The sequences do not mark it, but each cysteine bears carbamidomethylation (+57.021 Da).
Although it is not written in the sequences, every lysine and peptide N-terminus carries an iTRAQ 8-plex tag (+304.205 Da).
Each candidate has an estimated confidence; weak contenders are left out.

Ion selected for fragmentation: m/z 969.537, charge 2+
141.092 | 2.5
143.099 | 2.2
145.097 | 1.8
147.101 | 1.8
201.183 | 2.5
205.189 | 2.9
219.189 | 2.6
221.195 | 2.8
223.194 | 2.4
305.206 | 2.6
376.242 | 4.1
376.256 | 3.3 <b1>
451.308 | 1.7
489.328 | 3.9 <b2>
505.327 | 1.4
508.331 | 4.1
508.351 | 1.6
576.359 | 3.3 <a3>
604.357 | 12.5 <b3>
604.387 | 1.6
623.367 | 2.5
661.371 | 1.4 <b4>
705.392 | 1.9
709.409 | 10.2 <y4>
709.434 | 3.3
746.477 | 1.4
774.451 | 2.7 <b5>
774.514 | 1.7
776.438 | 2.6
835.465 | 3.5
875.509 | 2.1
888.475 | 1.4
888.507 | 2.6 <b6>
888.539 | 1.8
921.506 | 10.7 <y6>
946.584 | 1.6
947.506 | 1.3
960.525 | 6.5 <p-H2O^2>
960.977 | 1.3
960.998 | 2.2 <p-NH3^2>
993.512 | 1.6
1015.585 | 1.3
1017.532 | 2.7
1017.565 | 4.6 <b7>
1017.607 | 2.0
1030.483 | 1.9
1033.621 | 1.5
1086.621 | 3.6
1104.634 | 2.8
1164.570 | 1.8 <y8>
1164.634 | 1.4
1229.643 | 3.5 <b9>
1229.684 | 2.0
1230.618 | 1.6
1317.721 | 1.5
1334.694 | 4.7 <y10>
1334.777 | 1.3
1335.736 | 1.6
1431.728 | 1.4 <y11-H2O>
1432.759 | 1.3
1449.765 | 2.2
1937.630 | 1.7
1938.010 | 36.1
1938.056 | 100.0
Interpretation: ALDGLNEPN(deam)GSNK (high, 98%)
Elemental formula: C68[13C]14H136N22[15N]2O29
Backbone bonds with an ion: 8 of 12
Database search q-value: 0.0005
Measured neutral mass: 1937.059 Da

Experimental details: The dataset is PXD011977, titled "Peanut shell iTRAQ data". In terms of species, the sample is from Arachis hypogaea. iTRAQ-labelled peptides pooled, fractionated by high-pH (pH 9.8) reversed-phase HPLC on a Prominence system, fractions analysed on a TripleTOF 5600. Recorded for this sample: run type: fraction series; material: shell; extract: high-pH reversed-phase peptide fraction; itraq channels: mixed treatment conditions. Proteins were subjected to digestion with trypsin. Instrument used: TripleTOF 5600.